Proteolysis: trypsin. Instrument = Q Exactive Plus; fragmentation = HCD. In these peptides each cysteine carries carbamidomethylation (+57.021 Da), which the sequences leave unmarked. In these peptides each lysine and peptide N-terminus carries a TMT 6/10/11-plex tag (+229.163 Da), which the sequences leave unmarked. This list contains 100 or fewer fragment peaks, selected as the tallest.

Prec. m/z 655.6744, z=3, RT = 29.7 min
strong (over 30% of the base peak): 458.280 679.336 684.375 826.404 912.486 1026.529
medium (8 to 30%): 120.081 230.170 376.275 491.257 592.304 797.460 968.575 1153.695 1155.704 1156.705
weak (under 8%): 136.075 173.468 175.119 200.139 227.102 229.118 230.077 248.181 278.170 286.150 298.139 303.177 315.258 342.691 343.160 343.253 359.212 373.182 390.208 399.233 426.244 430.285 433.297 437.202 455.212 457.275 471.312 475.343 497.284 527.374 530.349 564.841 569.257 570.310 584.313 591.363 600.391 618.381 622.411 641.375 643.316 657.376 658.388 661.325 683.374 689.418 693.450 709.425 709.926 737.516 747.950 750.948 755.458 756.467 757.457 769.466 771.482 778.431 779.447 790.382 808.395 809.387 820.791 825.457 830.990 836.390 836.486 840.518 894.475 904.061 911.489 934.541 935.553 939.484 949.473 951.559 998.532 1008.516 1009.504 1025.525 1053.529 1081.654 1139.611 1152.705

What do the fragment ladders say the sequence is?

The precursor ion (m/z 655.6744, charge 3+) has a neutral mass of 1964.001 Da.

Starting from water plus a proton (19.018), the y series reads from the C-terminus:
y1 175.119: +156.101 = R
y2 303.177: +128.058 = Q
y3 390.208: +87.031 = S
y4 491.257: +101.049 = T
y5 592.304: +101.047 = T
y6 679.336: +87.032 = S
y7 826.404: +147.068 = F
y8 939.484: +113.080 = L/I
y9 1053.529: +114.045 = N
Last y -> MH+ (whole peptide): 911.48 = a gap of unknown composition

Reading from the N-terminal end, the b series starts at a proton (1.007):
b1 359.212: +358.205 = E with the terminal +229.16
b2 458.280: +99.068 = V
b4 684.375: +226.095 = a gap consistent with E + P
b5 797.460: +113.085 = L/I
b6 912.486: +115.026 = a mass that would fit D
b7 1026.529: +114.043 = N
b8 1139.611: +113.082 = L/I

That gives EV<gap 226.095>L<gap 115.026>NLFSTTSQR; these steps do not settle the rest. Any L could be I.

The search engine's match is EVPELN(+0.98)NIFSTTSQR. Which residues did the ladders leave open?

PE weighs 226.095, for the gap of 226.095.
N(+0.98) weighs 115.027, for the gap of 115.026.
Peptide mass: 1964.005 Da (calculated).

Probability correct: 0.99
Annotated peaks: 175.119 is y1, 303.177 is y2, 390.208 is y3, 491.257 is y4, 592.304 is y5, 679.336 is y6, 826.404 is y7, 939.484 is y8, 1053.529 is y9, 359.212 is b1, 458.280 is b2, 684.375 is b4, 797.460 is b5, 912.486 is b6, 1026.529 is b7, 1139.611 is b8, 286.150 is y2-NH3, 373.182 is y3-NH3, 661.325 is y6-H2O, 808.395 is y7-H2O, 779.447 is b5-H2O, 894.475 is b6-H2O, 1008.516 is b7-H2O, 1009.504 is b7-NH3, 430.285 is a2, 769.466 is a5, 998.532 is a7, 227.102 is internal-PE, 229.118 is internal-LN(+0.98), 230.077 is internal-N(+0.98)N, 343.160 is internal-LN(+0.98)N, 437.202 is internal-FSTT, 455.212 is internal-PELN(+0.98), 569.257 is internal-PELN(+0.98)N, 120.081 is immonium F, 230.170 is intact tag